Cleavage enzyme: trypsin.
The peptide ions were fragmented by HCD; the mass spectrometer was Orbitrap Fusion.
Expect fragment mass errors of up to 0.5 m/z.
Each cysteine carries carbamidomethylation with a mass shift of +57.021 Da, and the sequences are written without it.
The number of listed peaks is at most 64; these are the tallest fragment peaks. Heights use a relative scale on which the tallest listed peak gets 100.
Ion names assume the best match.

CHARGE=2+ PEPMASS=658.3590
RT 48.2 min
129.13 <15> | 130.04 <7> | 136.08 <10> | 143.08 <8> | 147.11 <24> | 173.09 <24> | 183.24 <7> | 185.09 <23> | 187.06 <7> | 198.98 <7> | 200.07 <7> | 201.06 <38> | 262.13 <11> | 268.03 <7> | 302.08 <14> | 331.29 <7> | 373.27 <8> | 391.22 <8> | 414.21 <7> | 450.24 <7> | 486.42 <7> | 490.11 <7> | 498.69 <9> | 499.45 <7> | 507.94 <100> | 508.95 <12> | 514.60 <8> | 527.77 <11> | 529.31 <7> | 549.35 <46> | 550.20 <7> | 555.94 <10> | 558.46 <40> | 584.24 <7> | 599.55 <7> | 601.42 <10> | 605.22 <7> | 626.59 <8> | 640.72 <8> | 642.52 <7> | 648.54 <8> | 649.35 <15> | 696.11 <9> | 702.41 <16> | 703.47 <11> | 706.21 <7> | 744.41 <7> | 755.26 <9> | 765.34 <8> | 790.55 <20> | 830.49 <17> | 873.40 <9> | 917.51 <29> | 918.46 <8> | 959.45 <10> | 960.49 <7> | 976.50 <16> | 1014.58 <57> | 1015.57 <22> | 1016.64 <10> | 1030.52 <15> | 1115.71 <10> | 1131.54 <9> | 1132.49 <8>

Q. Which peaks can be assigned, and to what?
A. y1 (147.11), y3 (373.27), y4 (486.42), y5 (601.42), y6 (702.41), y7 (830.49), y8 (917.51), y9 (1014.58), y9^2 (507.94), y10 (1115.71), y10^2 (558.46), b2 (201.06), b3 (302.08), y1-H2O (129.13), y8-H2O^2 (450.24), y10-H2O^2 (549.35), a2 (173.09), precursor-H2O^2 (649.35), y8+i (918.46), y9+i (1015.57)

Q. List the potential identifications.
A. AETPSQTDILIK
Chance of being right: 0.99
Close rivals: none

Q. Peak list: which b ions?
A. b2 and b3.

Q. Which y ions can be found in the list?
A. y1, y3, y4, y5, y6, y7, y8, y9 and y10.

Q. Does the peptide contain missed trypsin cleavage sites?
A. Missed sites: 0.